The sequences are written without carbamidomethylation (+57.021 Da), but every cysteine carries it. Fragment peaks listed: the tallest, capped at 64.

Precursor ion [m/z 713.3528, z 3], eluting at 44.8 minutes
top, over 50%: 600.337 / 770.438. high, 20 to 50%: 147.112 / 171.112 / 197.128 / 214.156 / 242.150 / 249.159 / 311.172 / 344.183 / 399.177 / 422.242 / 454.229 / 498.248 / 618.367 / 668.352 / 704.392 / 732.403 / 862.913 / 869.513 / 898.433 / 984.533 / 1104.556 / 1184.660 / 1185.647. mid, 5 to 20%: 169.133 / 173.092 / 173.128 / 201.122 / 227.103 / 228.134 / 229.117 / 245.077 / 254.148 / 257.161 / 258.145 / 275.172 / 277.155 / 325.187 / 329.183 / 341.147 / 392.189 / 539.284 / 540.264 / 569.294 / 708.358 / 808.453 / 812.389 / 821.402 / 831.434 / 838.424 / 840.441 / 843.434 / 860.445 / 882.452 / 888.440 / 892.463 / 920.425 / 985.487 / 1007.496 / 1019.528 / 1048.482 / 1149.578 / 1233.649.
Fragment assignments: y1 147.112, b2 171.112, b3-H2O 254.148, b4-H2O 325.187, y5 569.294, y15(2+) 812.389, y16(2+) 862.913, y8 882.452, y17(2+) 898.433, y9 1019.528, y11 1233.649
Hits:
* GLTAATGM[Oxidation]DALTHAIEGYTTK: 90%
Mods: oxidation on M8 | Chemical formula: C91H148N24O33S | Monoisotopic mass: 2137.0361 Da | Cleavages seen: 9 of 20 | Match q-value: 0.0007 | Protein: Lactaldehyde reductase (fucO, B0MFC1) | Protein positions: 187-207 | Taxon: Anaerostipes caccae | Neutral mass: 2137.037 Da | Order not shown by the fragments: G1-L2, T3-A4, G7-A10, L11-T12, A14-E16, G17-T20

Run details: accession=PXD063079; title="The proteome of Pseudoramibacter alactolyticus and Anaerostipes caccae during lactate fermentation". Species in the dataset: Anaerostipes caccae and Pseudoramibacter alactolyticus. Conditions of this sample: material: cells; time: mid-exponential phase. The protease used was trypsin. Run on Q Exactive, fragmented with HCD.